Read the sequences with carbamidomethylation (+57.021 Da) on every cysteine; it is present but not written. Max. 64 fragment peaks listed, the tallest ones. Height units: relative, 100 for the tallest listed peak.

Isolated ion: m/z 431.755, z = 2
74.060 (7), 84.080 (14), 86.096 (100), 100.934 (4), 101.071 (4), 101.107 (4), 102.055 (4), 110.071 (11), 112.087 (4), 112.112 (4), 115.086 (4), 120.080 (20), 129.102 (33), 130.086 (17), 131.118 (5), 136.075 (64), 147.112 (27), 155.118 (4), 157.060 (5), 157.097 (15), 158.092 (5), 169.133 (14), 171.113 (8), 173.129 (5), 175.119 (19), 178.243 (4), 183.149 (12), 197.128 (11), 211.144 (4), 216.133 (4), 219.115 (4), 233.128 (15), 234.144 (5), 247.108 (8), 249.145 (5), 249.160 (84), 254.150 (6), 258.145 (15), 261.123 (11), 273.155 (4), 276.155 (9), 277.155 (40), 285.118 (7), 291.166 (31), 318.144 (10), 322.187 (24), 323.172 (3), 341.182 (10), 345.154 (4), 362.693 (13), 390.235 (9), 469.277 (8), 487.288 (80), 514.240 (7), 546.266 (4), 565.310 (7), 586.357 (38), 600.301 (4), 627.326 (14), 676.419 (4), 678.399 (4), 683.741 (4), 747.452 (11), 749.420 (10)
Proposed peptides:
1. LYVPVGSK (near certain, 99%)
Modified residues: none
Elemental formula: C41H67N9O11
Matched intensity: 66%
Bond coverage: 7 of 7
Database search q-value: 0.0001
Neutral mass: 861.495 Da
Ions assigned:
84.080,immonium K-NH3
86.096,immonium L/I
101.107,immonium K
129.102,y1-H2O
130.086,y1-NH3
136.075,immonium Y
147.112,y1
157.097,int. VG
169.133,int. VP-CO
197.128,int. VP
216.133,y2-H2O
234.144,y2
249.160,a2
254.150,int. PVG
273.155,y3-H2O
277.155,b2
291.166,y3
341.182,int. PVGS
390.235,y4
469.277,y5-H2O
487.288,y5
586.357,y6
749.420,y7

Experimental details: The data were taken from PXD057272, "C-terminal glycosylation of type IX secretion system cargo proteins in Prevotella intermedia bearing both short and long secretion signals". organism=Prevotella intermedia ATCC 25611 = DSM 20706. Protein digestion was performed with trypsin. MS/MS acquired on Orbitrap Fusion Lumos.